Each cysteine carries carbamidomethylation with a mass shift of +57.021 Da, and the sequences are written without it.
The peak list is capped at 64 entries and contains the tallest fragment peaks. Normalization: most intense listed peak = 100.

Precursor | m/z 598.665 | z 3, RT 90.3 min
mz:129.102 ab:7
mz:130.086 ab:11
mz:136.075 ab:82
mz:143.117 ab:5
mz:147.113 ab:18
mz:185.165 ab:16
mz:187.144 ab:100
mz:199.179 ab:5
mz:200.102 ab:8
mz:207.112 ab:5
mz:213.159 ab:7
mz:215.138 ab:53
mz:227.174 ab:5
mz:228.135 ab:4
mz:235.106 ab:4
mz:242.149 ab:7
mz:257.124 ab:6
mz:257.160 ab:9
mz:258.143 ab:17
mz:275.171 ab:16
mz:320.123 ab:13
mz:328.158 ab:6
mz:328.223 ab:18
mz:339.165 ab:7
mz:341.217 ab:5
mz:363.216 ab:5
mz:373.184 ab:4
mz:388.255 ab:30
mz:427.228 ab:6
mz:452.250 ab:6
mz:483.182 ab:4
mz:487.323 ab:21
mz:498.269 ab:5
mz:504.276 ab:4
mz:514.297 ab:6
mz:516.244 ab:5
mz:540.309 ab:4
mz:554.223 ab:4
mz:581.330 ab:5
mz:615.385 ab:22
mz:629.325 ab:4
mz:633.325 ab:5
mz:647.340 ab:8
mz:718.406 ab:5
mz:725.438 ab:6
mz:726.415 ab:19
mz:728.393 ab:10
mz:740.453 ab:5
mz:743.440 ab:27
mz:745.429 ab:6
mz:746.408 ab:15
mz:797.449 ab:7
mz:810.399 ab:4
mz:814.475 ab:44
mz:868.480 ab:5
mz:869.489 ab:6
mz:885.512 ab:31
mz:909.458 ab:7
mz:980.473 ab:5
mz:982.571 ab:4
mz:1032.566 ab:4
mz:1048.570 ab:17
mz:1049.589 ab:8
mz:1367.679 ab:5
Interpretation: TLLVDGFYAAQQVLQK, probability 0.99
Mods: none
Chemical formula: C83H132N20O24
Theoretical neutral mass: 1792.9723 Da
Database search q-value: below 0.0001
From protein: Trimethyllysine dioxygenase, mitochondrial (Tmlhe, Q91ZE0)
Taxon: Mus musculus
Fragment ions: y1-H2O (129.102), y1-NH3 (130.086), immonium Y (136.075), y1 (147.113), LV-CO internal (185.165), a2 (187.144), LL-CO internal (199.179), AQ internal (200.102), YA-CO internal (207.112), LV internal (213.159), b2 (215.138), LL internal (227.174), QV internal (228.135), YA internal (235.106), LQ internal (242.149), QQ internal (257.124), y2-H2O (257.160), y2-NH3 (258.143), y2 (275.171), DGF internal (320.123), AQQ internal (328.158), b3 (328.223), QVL internal (341.217), y3 (388.255), AQQV internal (427.228), y4 (487.323), b6-H2O (581.330), y5 (615.385), y6-NH3 (726.415), b7-H2O (728.393), y6 (743.440), b7 (746.408), y7-NH3 (797.449), y7 (814.475), y8-NH3 (868.480), y8-NH3 M+1 (869.489), y8 (885.512), y9 (1048.570), y12 (1367.679)

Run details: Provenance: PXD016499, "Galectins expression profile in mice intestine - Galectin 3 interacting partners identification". Species of origin: Mus musculus. Experimental condition: strain: C57BL/6; material: jejunum enterocytes. Cleavage enzyme: trypsin. For these spectra the fragmentation method was HCD.